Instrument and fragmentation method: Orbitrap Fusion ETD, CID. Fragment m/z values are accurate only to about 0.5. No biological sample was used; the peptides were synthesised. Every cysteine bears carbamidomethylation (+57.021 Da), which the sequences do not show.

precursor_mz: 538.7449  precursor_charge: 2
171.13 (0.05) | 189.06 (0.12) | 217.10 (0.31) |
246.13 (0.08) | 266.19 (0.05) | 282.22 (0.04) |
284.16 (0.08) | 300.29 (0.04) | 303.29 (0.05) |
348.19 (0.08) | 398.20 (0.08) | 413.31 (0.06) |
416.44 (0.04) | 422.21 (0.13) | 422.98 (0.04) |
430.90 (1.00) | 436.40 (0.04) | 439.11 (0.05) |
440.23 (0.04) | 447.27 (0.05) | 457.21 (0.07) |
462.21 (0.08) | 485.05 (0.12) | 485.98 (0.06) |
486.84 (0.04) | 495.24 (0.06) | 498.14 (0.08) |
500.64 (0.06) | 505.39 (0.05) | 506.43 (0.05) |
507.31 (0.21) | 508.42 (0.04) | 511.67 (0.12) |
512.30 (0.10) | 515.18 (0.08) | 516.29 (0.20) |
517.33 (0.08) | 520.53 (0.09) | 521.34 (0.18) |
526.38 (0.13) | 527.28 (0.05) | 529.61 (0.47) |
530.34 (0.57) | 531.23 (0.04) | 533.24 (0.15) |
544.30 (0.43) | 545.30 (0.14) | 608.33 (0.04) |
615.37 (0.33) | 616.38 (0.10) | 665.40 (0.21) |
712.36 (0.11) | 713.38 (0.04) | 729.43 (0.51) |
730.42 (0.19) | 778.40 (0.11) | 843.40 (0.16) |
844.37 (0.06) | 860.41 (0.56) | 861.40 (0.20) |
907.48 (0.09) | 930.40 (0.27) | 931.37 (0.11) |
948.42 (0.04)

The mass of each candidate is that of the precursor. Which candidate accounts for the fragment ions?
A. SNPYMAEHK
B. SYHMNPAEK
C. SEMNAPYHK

It is C, SEMNAPYHK.

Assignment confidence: 0.99
Interpreted peaks: 284.16: y2, 447.27: y3, 544.30: y4, 615.37: y5, 729.43: y6, 860.41: y7, 430.90: y7++, 495.24: y8++, 217.10: b2, 348.19: b3, 462.21: b4, 533.24: b5, 930.40: b8, 266.19: y2-H2O, 712.36: y6-NH3, 843.40: y7-NH3, 515.18: b5-H2O, 516.29: b5-NH3, 189.06: a2, 529.61: precursor-H2O++, 517.33: b5-NH3 isotope, 545.30: y4 isotope, 616.38: y5 isotope, 713.38: y6-NH3 isotope, 730.42: y6 isotope, 844.37: y7-NH3 isotope, 861.40: y7 isotope, 931.37: b8 isotope